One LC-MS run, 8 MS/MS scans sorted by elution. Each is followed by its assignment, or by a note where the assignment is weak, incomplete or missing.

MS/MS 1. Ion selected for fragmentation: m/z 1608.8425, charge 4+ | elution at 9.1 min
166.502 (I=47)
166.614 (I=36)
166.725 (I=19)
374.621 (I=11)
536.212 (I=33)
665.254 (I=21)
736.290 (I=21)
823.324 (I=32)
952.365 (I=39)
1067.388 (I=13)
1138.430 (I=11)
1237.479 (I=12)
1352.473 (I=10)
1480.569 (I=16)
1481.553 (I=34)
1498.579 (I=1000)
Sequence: unassigned
Observed mass: 6431.341 Da

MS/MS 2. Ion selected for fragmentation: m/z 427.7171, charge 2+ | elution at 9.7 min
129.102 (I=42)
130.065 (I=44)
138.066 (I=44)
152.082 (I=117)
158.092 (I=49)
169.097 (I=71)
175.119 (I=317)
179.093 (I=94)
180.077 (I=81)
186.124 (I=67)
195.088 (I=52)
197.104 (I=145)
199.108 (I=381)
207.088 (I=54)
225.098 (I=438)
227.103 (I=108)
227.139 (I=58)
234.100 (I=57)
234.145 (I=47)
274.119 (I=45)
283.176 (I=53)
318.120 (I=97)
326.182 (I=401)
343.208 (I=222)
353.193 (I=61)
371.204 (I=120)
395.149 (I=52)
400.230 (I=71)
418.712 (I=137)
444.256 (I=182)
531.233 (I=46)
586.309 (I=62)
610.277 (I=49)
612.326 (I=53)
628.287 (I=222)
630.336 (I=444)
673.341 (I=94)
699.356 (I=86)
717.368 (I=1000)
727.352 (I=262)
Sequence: HSWTPAR, 99%
Bond coverage: 5 of 6; Observed mass: 853.420 Da; Order not fixed by the main ion series: P5-A6
Fragment matches: {"717.368": "y6", "630.336": "y5", "225.098": "b2", "326.182": "y3-NH3", "199.108": "int(TP)", "175.119": "y1", "343.208": "y3", "444.256": "y4", "197.104": "a2", "418.712": "parent-H2O++", "699.356": "y6-H2O", "169.097": "int(PA)", "207.088": "b2-H2O", "612.326": "y5-H2O", "158.092": "y1-NH3", "274.119": "int(SW)"}

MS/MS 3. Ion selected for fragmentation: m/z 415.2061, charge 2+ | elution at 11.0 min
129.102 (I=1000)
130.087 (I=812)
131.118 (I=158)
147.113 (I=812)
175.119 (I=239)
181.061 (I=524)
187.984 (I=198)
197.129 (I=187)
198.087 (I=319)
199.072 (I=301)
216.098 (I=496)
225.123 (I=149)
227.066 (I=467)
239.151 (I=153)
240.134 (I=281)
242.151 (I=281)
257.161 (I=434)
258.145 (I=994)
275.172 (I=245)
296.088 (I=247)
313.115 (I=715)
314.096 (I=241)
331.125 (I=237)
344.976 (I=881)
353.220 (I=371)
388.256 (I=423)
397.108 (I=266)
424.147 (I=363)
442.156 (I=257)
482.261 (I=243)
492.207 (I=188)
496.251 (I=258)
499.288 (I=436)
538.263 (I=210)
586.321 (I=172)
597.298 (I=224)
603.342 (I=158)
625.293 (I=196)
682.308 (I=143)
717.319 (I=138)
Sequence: (-17.03)-QDSQLQK, 99%
Bond coverage: 5 of 6; Protein: Zinc-alpha-2-glycoprotein (AZGP1, P25311); Observed mass: 828.398 Da; Order not fixed by the main ion series: Q1-D2
Fragment matches: {"129.102": "y1-H2O", "258.145": "y2-NH3", "147.113": "y1", "130.087": "y1-NH3", "313.115": "int(DSQ-H2O)", "216.098": "int(SQ)", "227.066": "b2", "499.288": "y4-NH3", "257.161": "y2-H2O", "388.256": "y3", "424.147": "b4-H2O", "198.087": "int(SQ-H2O)", "199.072": "a2", "242.151": "int(QL)", "442.156": "b4", "296.088": "b3-H2O", "275.172": "y2", "314.096": "b3", "331.125": "int(DSQ)", "586.321": "y5-NH3", "603.342": "y5"}

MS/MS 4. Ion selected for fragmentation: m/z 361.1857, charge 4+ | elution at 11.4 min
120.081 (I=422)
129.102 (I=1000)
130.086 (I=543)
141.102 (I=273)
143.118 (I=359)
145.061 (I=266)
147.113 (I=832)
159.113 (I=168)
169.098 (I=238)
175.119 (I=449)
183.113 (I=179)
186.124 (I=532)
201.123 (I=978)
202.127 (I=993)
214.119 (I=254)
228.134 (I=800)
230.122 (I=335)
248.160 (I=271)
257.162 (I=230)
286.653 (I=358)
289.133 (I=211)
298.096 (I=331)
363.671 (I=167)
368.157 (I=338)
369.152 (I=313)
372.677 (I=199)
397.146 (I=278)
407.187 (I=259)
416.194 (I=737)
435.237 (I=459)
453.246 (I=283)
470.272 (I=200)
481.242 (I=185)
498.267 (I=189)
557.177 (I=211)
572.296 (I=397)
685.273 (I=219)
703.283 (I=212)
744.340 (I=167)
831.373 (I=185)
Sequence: INVGGGLSGDHC(+57.02)KK, 99%
Bond coverage: 7 of 13; Protein: Complement component C8 alpha chain (C8A, P07357); Observed mass: 1440.714 Da; Order not fixed by the main ion series: I1-N2, V3-G6, G9-D10, C12-K13
Fragment matches: {"129.102": "y1-H2O", "147.113": "y1", "228.134": "b2", "416.194": "y7++", "130.086": "y1-NH3", "435.237": "y3", "572.296": "y4", "286.653": "y4++", "397.146": "int(SGDH)", "407.187": "y7-H2O++", "214.119": "int(VGG)", "470.272": "a6", "372.677": "y6++", "498.267": "b6", "481.242": "b6-NH3", "831.373": "y7", "363.671": "y6-H2O++", "744.340": "y6"}

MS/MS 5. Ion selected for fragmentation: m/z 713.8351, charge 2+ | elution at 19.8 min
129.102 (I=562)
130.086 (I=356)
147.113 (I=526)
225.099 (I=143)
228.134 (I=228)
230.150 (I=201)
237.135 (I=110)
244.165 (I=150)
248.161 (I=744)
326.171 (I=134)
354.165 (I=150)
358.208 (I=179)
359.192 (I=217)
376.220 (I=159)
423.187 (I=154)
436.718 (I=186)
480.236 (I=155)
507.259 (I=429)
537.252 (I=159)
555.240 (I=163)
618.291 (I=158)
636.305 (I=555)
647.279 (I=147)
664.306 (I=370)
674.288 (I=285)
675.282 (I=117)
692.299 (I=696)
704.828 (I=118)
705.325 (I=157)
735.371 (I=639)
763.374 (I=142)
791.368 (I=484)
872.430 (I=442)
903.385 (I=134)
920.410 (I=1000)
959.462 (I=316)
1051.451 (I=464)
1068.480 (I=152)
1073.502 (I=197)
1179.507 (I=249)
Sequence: (-17.03)-QEINSHVEMQTK, 99%
Bond coverage: 9 of 11; Protein: Thyroxine-binding globulin (SERPINA7, P05543); Observed mass: 1425.656 Da; Order not fixed by the main ion series: Q1-I3
Fragment matches: {"920.410": "b8", "248.161": "y2", "692.299": "b6", "735.371": "y6", "129.102": "y1-H2O", "636.305": "y5", "147.113": "y1", "791.368": "b7", "1051.451": "b9", "872.430": "y7", "507.259": "y4", "664.306": "a6", "130.086": "y1-NH3", "959.462": "y8", "674.288": "b6-H2O", "1179.507": "b10", "228.134": "int(IN)", "359.192": "y3-NH3", "230.150": "y2-H2O", "1073.502": "y9", "436.718": "y7++", "358.208": "y3-H2O", "555.240": "b5", "537.252": "y9++", "376.220": "y3", "618.291": "y5-H2O", "705.325": "parent-NH3++", "480.236": "y8++", "354.165": "b3", "225.099": "int(SH)", "763.374": "a7", "326.171": "a3", "903.385": "b8-NH3", "704.828": "parent-H2O++", "237.135": "int(HV)"}

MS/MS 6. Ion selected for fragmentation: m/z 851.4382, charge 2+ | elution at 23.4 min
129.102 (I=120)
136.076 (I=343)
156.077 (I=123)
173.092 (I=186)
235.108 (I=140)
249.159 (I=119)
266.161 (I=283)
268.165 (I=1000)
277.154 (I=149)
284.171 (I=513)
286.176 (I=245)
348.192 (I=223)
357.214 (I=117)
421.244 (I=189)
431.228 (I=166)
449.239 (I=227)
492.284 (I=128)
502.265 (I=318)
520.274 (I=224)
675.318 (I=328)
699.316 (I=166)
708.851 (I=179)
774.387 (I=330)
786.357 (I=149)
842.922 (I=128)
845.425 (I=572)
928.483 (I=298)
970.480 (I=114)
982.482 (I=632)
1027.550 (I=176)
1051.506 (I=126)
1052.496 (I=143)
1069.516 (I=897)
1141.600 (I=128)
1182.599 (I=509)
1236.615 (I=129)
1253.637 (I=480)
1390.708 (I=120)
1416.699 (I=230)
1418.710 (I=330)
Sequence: ATLYALSHAVNNYHK, 99%
Bond coverage: 11 of 14; Protein: Apolipoprotein B-100 (APOB, P04114); Observed mass: 1700.862 Da; Order not fixed by the main ion series: A1-T2, N12-Y13, H14-K15
Fragment matches: {"268.165": "b3-H2O", "1069.516": "y9", "982.482": "y8", "845.425": "y7", "284.171": "y2", "1182.599": "y10", "1253.637": "y11", "136.076": "immonium Y", "774.387": "y6", "1418.710": "b13", "675.318": "y5", "502.265": "b5-H2O", "928.483": "b9", "266.161": "y2-H2O", "286.176": "b3", "1416.699": "y12", "449.239": "b4", "520.274": "b5", "348.192": "int(LYA)", "421.244": "a4", "173.092": "b2", "708.851": "y12++", "1027.550": "b10", "431.228": "b4-H2O", "277.154": "int(LY)", "1052.496": "y9-NH3", "235.108": "int(YA)", "1236.615": "y11-NH3", "842.922": "parent-NH3++", "1141.600": "b11", "492.284": "a5", "1051.506": "y9-H2O", "1390.708": "a13", "129.102": "y1-H2O", "249.159": "int(LY-CO)"}

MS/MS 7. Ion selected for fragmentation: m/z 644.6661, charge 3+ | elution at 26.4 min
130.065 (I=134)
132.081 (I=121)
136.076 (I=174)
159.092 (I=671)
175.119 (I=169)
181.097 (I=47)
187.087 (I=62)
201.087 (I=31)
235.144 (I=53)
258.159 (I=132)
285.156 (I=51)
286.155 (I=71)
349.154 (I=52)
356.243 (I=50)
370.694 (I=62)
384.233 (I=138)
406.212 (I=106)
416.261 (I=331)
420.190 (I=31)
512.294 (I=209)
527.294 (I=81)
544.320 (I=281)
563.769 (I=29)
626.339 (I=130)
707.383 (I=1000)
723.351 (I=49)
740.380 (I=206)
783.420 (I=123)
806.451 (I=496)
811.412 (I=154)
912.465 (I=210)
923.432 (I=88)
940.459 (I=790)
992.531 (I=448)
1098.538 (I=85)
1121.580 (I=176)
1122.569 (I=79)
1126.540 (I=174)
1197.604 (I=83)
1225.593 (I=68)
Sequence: RNLQNNAEWVYQGAIR, 99%
Bond coverage: 11 of 15; Protein: Apolipoprotein B-100 (APOB, P04114); Observed mass: 1930.976 Da; Order not fixed by the main ion series: R1-L3, G13-I15
Fragment matches: {"707.383": "y6", "940.459": "b8", "159.092": "immonium W", "806.451": "y7", "992.531": "y8", "416.261": "y4", "544.320": "y5", "912.465": "a8", "512.294": "b4", "740.380": "b6", "1121.580": "y9", "1126.540": "b9", "136.076": "immonium Y", "175.119": "y1", "811.412": "b7", "384.233": "b3", "258.159": "int(WV-CO)", "626.339": "b5", "783.420": "a7", "406.212": "b7++", "923.432": "b8-NH3", "1098.538": "a9", "527.294": "y5-NH3", "286.155": "int(WV)", "370.694": "b6++", "356.243": "a3", "723.351": "b6-NH3", "201.087": "int(AE)", "420.190": "int(YQGA)", "563.769": "b9++"}

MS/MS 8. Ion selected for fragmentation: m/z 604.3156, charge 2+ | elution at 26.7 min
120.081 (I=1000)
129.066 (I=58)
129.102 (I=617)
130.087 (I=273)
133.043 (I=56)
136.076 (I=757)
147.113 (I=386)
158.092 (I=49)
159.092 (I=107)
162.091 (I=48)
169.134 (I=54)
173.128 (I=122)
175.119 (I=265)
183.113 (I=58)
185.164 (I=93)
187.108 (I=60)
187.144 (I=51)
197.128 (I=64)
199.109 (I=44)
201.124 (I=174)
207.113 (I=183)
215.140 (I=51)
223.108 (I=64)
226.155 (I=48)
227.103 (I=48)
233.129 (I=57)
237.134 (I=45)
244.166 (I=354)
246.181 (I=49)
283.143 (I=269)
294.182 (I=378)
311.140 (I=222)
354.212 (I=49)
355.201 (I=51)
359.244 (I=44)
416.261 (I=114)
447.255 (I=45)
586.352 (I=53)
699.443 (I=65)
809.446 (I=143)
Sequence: none found
Observed mass: 1206.617 Da

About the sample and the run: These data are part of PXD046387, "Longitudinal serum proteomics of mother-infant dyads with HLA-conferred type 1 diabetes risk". Organism of origin: Homo sapiens. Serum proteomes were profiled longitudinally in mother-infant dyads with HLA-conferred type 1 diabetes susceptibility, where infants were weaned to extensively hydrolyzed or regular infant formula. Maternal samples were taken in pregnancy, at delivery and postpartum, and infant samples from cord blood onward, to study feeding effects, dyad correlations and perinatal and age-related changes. Serum diluted in 8 M urea, reduced (DTT), alkylated (IAA), trypsin digested, SepPak desalted; 500 ng on EASY-nLC 1200 with 40 cm C18 column, Q Exactive HF, data-dependent top-15 HCD. Conditions of this sample: material: serum; clinical group: HLA-conferred type 1 diabetes risk. enzyme=trypsin. Acquired on Q Exactive HF with HCD.